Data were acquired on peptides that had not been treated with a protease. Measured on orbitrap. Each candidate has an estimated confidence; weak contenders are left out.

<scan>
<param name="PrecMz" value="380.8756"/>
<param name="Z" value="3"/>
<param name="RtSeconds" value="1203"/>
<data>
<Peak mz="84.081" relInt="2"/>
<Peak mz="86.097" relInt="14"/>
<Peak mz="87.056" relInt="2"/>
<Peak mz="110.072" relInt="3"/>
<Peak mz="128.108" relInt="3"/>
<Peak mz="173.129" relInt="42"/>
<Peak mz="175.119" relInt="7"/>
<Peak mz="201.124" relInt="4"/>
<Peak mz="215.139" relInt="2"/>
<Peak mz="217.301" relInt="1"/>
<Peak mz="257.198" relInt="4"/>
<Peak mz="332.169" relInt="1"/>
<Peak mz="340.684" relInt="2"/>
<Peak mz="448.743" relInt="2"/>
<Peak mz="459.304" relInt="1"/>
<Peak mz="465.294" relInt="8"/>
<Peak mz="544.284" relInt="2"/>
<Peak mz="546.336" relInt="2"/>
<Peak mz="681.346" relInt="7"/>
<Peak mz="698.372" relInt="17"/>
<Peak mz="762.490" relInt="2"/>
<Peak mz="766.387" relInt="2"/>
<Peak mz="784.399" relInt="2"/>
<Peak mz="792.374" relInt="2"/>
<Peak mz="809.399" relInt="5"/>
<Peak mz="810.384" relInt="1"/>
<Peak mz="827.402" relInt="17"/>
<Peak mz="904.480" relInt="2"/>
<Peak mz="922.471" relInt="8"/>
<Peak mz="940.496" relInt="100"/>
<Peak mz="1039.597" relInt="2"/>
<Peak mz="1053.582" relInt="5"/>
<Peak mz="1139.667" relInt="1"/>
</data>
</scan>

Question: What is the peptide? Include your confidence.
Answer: SIIEHTRER
Est. probability: 0.99

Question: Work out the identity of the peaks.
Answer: 175.119 [y1], 698.372 [y5], 940.496 [y7], 1053.582 [y8], 201.124 [b2], 544.284 [y4-NH3], 340.684 [y5-H2O++], 809.399 [y6-H2O], 810.384 [y6-NH3], 173.129 [a2], 86.097 [imm(L/I)], 110.072 [imm(H)]